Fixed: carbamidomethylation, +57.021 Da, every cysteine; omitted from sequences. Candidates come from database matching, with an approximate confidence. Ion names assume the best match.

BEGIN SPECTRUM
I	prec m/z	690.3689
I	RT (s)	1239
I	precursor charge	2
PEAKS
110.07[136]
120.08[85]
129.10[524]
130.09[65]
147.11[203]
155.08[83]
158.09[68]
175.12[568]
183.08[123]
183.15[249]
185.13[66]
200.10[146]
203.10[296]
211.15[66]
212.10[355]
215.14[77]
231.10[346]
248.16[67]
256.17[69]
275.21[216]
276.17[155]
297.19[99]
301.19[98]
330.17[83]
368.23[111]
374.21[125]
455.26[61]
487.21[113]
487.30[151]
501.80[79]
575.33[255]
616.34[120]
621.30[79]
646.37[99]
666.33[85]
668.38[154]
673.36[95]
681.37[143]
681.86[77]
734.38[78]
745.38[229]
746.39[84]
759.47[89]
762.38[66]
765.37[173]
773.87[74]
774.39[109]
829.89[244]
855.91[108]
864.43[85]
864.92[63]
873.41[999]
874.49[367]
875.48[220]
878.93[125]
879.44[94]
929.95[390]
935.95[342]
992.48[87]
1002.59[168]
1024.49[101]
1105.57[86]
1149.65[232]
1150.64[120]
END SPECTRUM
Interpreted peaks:
y1 +K	147.11
y2 +K	275.21
y5 +EEI	646.37
y6 +I	759.47
y7 +D	874.49
y8 +K	1002.59
y8 2+	501.80
y9 +F	1149.65
y9 2+	575.33
b2 +TE	231.10
b5 +FKD	621.30
b6 +I	734.38
y1-H2O	129.10
y1-NH3	130.09
a2	203.10
precursor-H2O 2+	681.37
precursor-NH3 2+	681.86
immonium F	120.08
Top hit: TEFKDIEEIKK (prob. 0.90)
Modifications: none
Elemental formula: C62H102N14O21
Monoisotopic mass: 1378.7344 Da
Precursor error: -8.1 ppm
Share of listed intensity explained: 32%
Backbone bonds with an ion: 7 of 10
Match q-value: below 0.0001
Order not shown by the fragments: T1-E2, E7-I9

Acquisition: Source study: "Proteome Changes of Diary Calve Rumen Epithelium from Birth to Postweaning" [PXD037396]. The biological material was derived from Bos taurus. Experimental condition: strain: Holstein; material: rumen epithelium. Digestion of the proteins employed trypsin. Spectra were recorded on Q Exactive HF using HCD fragmentation.